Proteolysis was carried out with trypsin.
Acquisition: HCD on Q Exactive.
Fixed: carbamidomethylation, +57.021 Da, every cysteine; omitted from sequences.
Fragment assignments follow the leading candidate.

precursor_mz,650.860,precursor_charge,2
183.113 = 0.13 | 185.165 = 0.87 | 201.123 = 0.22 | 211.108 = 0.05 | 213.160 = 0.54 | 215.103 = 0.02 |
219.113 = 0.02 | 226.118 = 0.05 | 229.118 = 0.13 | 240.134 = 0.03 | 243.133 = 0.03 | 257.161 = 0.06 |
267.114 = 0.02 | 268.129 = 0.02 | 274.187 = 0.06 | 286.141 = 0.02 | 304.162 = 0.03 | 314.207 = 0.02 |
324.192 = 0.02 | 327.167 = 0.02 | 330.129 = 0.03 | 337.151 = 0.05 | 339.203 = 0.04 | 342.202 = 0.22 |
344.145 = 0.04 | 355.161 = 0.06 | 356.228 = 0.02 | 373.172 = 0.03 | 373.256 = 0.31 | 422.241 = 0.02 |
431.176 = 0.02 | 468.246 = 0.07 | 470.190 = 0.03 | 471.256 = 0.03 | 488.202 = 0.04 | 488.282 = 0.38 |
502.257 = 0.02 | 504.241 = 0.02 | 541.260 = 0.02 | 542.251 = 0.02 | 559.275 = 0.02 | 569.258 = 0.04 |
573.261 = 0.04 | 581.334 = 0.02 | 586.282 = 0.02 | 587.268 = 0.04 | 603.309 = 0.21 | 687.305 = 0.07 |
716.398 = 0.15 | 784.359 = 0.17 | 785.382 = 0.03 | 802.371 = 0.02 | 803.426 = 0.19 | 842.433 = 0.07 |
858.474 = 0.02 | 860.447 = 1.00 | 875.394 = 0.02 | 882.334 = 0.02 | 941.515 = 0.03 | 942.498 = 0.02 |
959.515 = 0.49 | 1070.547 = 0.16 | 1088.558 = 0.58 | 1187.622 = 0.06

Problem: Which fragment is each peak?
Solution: y2 +VR at 274.187, y3 +V at 373.256, y4 +D at 488.282, y5 +D at 603.309, y6 +L at 716.398, y7 +S at 803.426, y8 +G at 860.447, y9 +V at 959.515, y10 +E at 1088.558, y11 +V at 1187.622, b2 +LV at 213.160, b3 +E at 342.202, y2-NH3 at 257.161, y3-NH3 at 356.228, y4-NH3 at 471.256, y5-NH3 at 586.282, y8-H2O at 842.433, y10-H2O at 1070.547, b3-H2O at 324.192, a2 at 185.165, a3 at 314.207, SL-H2O internal at 183.113, SL internal at 201.123, VE-H2O internal at 211.108, DV internal at 215.103, VE internal at 229.118, EVG-H2O internal at 268.129, EVG internal at 286.141, DDV internal at 330.129, LDD internal at 344.145, EVGS internal at 373.172, SLDD internal at 431.176

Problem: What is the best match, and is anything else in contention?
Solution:
1. LVEVGSLDDVVR: secure

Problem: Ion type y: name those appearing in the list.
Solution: y2, y3, y4, y5, y6, y7, y8, y9, y10 and y11.

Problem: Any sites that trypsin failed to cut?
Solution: None present.